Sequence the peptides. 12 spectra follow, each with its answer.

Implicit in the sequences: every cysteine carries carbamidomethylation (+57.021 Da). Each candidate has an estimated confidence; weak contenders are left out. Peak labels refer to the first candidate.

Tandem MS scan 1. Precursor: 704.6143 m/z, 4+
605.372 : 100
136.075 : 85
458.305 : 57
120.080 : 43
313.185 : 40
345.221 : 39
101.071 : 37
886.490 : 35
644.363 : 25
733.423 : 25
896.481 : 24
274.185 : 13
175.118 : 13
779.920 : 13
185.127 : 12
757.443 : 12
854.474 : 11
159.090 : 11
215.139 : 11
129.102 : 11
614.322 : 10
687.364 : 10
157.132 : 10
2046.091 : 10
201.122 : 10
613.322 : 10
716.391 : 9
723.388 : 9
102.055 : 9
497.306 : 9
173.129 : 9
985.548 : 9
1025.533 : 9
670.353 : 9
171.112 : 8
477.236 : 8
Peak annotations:
mz,ion
175.118,y1
274.185,y2
345.221,y3
458.305,y4
605.372,y5
733.423,y6
1025.533,y8
614.322,y10²⁺
185.127,b2
313.185,b3
497.306,b5
157.132,a2
171.112,internal AV
101.071,imm Q
102.055,imm E
120.080,imm F
136.075,imm Y
Putative peptide: LAQLAVEELNQQHNTTEYQFIAVR [secure, 99%]
Modifications: none | Chemical formula: C124H195N35O40 | Theoretical neutral mass: 2814.4301 Da | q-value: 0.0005

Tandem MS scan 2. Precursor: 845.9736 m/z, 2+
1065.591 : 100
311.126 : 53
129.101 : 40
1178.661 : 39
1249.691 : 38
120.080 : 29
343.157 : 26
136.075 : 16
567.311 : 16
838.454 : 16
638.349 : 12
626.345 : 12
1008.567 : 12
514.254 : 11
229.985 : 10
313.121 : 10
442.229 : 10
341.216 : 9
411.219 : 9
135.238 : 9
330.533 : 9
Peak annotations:
mz,ion
567.311,y5
638.349,y6
838.454,y8
1008.567,y10
1065.591,y11
1178.661,y12
1249.691,y13
343.157,b4
442.229,b5
626.345,b7
129.101,y1-H2O
341.216,internal LGVA
136.075,imm Y
Putative peptide: GDLGVALGAVSIAYGLSK [probable, 90%]
Modifications: none | Chemical formula: C76H127N19O24 | Theoretical neutral mass: 1689.9301 Da | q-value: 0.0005

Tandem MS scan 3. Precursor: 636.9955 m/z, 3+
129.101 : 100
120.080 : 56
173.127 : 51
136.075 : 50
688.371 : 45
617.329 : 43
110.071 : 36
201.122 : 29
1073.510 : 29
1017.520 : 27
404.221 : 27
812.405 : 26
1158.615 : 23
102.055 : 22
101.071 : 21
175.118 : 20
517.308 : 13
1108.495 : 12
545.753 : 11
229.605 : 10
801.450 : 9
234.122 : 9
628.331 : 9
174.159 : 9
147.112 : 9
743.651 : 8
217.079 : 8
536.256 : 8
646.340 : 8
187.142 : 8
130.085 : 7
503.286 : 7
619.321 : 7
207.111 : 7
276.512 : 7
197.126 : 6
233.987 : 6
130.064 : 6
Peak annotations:
mz,ion
175.118,y1
503.286,y4
617.329,y5
688.371,y6
801.450,y7
1017.520,y9
217.079,b2
1108.495,b9
545.753,b9-H2O²⁺
102.055,a1
101.071,imm Q
110.071,imm H
Putative peptide: ESHRPWVSELANQTVR [probable, 90%]
Modifications: none | Chemical formula: C82H129N27O26 | Theoretical neutral mass: 1907.9602 Da | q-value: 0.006

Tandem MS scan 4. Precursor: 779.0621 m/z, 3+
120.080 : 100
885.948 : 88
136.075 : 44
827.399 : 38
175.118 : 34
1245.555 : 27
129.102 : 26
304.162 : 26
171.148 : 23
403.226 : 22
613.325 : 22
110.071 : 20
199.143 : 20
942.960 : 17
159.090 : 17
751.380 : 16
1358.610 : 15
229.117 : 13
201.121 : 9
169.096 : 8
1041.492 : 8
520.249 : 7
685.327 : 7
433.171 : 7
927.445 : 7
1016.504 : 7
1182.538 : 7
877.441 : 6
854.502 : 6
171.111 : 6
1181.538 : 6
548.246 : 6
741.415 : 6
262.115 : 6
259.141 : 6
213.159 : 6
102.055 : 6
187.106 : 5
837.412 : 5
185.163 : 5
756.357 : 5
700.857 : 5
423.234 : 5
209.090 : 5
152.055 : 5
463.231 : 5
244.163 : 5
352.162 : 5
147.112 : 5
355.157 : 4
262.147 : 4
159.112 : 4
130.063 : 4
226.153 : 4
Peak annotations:
mz,ion
175.118,y1
403.226,y3
700.857,y12²⁺
751.380,y13²⁺
837.412,y15²⁺
885.948,y16²⁺
942.960,y17²⁺
1016.504,y18²⁺
304.162,b3
613.325,y5-H2O
877.441,y16-NH3²⁺
548.246,b5-NH3
129.102,a2
171.111,internal GL
201.121,internal LD-CO
229.117,internal LD
262.115,internal FN
352.162,internal GFF
102.055,imm E
120.080,imm F
Putative peptide: VGFFNPTATGQEEGLRLDLDR [probable, 90%]
Modifications: none | Chemical formula: C102H159N29O34 | Theoretical neutral mass: 2334.1604 Da | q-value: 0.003

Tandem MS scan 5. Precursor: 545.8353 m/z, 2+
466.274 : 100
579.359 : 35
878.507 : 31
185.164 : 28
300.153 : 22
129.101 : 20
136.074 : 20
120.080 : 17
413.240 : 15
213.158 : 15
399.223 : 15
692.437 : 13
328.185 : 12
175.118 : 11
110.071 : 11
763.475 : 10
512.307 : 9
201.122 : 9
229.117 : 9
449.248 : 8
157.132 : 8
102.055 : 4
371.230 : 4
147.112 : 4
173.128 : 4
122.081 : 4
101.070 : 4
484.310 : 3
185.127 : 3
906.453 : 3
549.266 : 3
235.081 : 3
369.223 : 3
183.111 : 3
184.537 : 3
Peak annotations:
mz,ion
175.118,y1
369.223,y3
466.274,y4
579.359,y5
692.437,y6
763.475,y7
878.507,y8
213.158,b2
328.185,b3
399.223,b4
512.307,b5
449.248,y4-NH3
185.164,a2
484.310,a5
157.132,internal AL-CO
185.127,internal AL
201.122,internal LD-CO
229.117,internal LD
300.153,internal LDA
413.240,internal LDAL
Putative peptide: VLDALLPPPR [secure, 99%]
Modifications: none | Chemical formula: C51H87N13O13 | Theoretical neutral mass: 1089.6546 Da | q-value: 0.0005

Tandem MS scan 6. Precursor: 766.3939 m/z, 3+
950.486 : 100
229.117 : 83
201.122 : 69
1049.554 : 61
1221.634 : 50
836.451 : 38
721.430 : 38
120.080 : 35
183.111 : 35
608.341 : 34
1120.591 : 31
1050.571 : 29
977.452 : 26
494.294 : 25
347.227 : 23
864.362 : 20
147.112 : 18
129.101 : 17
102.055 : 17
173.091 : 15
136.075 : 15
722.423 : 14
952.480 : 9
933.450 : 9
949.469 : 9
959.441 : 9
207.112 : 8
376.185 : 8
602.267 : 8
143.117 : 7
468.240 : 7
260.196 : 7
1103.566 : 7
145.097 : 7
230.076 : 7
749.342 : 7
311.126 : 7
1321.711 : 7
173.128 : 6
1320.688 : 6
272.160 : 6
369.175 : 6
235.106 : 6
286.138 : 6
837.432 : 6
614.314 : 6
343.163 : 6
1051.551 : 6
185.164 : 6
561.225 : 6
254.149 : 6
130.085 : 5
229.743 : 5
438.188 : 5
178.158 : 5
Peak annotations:
mz,ion
147.112,y1
260.196,y2
347.227,y3
494.294,y4
608.341,y5
836.451,y7
950.486,y8
1049.554,y9
1120.591,y10
1221.634,y11
229.117,b2
376.185,b3
864.362,b8
977.452,b9
129.101,y1-H2O
130.085,y1-NH3
1103.566,y10-NH3
952.480,y18-H2O²⁺
959.441,b9-H2O
201.122,a2
145.097,internal TA-CO
173.091,internal TA
207.112,internal FS-CO
230.076,internal ND
235.106,internal FS
254.149,internal VTA-H2O
272.160,internal VTA
286.138,internal DGI
102.055,imm E
120.080,imm F
Putative peptide: VEFSTQDGIVTAVNDLNFSLK [secure, 99%]
Modifications: none | Chemical formula: C102H161N25O35 | Theoretical neutral mass: 2296.1587 Da | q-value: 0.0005

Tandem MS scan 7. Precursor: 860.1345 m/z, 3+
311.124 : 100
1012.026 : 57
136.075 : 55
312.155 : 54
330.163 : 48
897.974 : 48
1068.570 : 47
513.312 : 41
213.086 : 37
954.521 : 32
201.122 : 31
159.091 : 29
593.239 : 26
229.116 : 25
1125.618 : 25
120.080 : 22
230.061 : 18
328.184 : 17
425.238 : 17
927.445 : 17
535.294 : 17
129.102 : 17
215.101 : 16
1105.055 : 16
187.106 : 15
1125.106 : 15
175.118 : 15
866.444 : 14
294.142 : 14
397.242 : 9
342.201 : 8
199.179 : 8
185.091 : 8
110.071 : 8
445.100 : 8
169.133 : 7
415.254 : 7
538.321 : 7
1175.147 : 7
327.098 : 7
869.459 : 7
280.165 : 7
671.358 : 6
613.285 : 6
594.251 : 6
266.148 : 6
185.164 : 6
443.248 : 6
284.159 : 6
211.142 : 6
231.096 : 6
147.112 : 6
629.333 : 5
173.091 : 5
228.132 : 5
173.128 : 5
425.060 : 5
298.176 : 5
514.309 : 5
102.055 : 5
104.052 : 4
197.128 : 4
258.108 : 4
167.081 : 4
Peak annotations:
mz,ion
175.118,y1
513.312,y4
869.459,y15²⁺
897.974,y16²⁺
954.521,y17²⁺
1012.026,y18²⁺
1068.570,y19²⁺
1125.106,y20²⁺
231.096,b2
330.163,b3
443.248,b4
671.358,b6
213.086,b2-H2O
312.155,b3-H2O
425.238,b4-H2O
538.321,b5-H2O
102.055,a1
415.254,a4
173.128,internal TV-CO
201.122,internal TV
211.142,internal LP
229.116,internal LD
342.201,internal ILD
Putative peptide: ETVILDLGNNAEAVILREDQLPR [probable, 90%]
Modifications: none | Chemical formula: C111H188N32O38 | Theoretical neutral mass: 2577.3762 Da | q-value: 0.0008

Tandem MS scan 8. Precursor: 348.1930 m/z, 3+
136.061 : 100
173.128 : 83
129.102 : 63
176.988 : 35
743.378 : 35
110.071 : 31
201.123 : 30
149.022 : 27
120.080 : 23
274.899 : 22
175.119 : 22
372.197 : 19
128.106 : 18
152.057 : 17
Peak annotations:
mz,ion
175.119,y1
743.378,y7
372.197,y7²⁺
201.123,b2
173.128,a2
110.071,imm H
Putative peptide: VTVTGSHSVR [probable, 90%]
Modifications: none | Chemical formula: C43H75N15O15 | Theoretical neutral mass: 1041.5567 Da | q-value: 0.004

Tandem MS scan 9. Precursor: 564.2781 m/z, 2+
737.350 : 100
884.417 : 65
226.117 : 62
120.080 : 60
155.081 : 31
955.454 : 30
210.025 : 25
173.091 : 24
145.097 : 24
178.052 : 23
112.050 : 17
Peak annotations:
mz,ion
737.350,y7
884.417,y8
955.454,y9
173.091,b2
155.081,b2-H2O
226.117,b3-H2O
145.097,a2
120.080,imm F
Putative peptide: ATAFFNNSGAK [probable, 90%]
Modifications: none | Chemical formula: C50H74N14O16 | Theoretical neutral mass: 1126.5407 Da | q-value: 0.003

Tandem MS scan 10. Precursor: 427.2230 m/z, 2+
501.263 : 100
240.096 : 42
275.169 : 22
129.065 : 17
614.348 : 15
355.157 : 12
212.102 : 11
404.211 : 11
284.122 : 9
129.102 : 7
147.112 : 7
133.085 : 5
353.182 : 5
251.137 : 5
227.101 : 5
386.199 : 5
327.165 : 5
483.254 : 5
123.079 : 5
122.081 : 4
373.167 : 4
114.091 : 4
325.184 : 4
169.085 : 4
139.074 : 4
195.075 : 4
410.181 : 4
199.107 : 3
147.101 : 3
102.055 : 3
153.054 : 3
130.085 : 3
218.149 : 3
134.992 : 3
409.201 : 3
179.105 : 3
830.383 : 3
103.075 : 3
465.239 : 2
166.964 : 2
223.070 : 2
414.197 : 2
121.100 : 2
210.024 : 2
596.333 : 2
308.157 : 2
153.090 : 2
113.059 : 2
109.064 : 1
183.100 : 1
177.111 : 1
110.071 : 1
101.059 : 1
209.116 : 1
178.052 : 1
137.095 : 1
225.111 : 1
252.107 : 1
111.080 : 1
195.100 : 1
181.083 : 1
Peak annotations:
mz,ion
147.112,y1
218.149,y2
275.169,y3
404.211,y4
501.263,y5
251.137,y5²⁺
614.348,y6
240.096,b2
353.182,b3
129.102,y1-H2O
130.085,y1-NH3
386.199,y4-H2O
483.254,y5-H2O
596.333,y6-H2O
223.070,b2-NH3
212.102,a2
325.184,a3
129.065,internal GA
199.107,internal PE-CO
227.101,internal PE
284.122,internal PEG
355.157,internal PEGA
102.055,imm E
Putative peptide: [Gln->pyro-Glu]-QQLPEGAK [secure, 99%]
Modifications: cyclisation to pyroglutamate on the N-terminus | Chemical formula: C37H60N10O13 | Theoretical neutral mass: 852.4341 Da | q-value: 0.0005

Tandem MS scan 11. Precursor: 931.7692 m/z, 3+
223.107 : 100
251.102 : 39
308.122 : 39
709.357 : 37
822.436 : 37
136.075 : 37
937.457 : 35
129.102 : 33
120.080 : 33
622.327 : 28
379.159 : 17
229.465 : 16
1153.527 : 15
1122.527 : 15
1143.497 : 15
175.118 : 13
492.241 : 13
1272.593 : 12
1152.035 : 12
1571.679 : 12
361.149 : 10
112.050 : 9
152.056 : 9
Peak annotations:
mz,ion
175.118,y1
622.327,y5
709.357,y6
822.436,y7
937.457,y8
251.102,b2
308.122,b3
379.159,b4
492.241,b5
361.149,b4-H2O
223.107,a2
120.080,imm F
136.075,imm Y
Putative peptide: SYGALLNFGYHGEDFNADLSGLNYR [probable, 90%]
Modifications: none | Chemical formula: C126H177N33O40 | Theoretical neutral mass: 2792.2831 Da | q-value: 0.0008

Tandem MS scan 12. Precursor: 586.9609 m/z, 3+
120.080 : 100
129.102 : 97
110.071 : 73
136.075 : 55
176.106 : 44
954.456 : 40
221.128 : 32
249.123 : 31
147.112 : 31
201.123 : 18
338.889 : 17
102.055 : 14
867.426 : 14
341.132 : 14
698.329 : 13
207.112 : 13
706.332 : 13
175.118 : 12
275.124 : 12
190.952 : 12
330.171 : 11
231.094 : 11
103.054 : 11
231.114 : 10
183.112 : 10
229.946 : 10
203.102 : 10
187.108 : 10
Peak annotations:
mz,ion
867.426,y8
954.456,y9
249.123,b2
706.332,b6
201.123,y2-H2O
231.114,b2-H2O
221.128,a2
187.108,internal VS
275.124,internal HH
102.055,imm E
110.071,imm H
120.080,imm F
Putative peptide: FTVQTEVSSSSIHHTV [probable, 90%]
Modifications: none | Chemical formula: C76H119N21O27 | Theoretical neutral mass: 1757.8584 Da | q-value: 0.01

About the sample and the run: The sample derives from Vibrio cholerae O1 biovar El Tor str. N16961. Sample details: material: cell lysate immunoprecipitate; genotype: wild type with SPA-tagged vcdP over-expression plasmid; treatment: anti-FLAG pull-down; medium: LB; time: mid-log phase. Protease: trypsin. Instrument: Q Exactive Plus; fragmentation: HCD.